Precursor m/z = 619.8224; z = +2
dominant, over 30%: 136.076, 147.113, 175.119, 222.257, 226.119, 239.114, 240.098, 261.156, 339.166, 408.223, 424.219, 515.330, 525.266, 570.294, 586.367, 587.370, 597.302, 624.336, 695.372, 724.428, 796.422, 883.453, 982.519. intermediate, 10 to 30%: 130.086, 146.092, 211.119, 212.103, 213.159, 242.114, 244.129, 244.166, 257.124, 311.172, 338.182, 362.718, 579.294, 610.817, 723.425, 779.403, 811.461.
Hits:
* QQVSTAVTYNK (confidence 99%)
Molecular formula: C53H87N15O19 | Monoisotopic mass: 1237.6303 Da | Precursor mass error: -0.0 ppm | Matched intensity: 57% | Cleavages seen: 9 of 10 | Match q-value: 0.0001 | Taxon: Cajanus cajan | Neutral mass: 1237.630 Da | Order not shown by the fragments: none
Assigned peaks: y1-NH3 (130.086) | immonium Y (136.076) | y1 (147.113) | b2-H2O (239.114) | b2-NH3 (240.098) | y2-NH3 (244.129) | b2 (257.124) | y2 (261.156) | b3-H2O (338.182) | b3-NH3 (339.166) | y3 (424.219) | y4 (525.266) | b6-H2O (597.302) | parent-H2O++ (610.817) | y5 (624.336) | y6 (695.372) | y7 (796.422) | y8 (883.453) | y9 (982.519)

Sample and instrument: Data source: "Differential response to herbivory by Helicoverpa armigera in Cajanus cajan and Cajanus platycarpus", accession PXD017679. The specimen is from Cajanus cajan. Experimental condition: material: leaf. Proteolytic enzyme: trypsin. Source instrument: Q Exactive HF.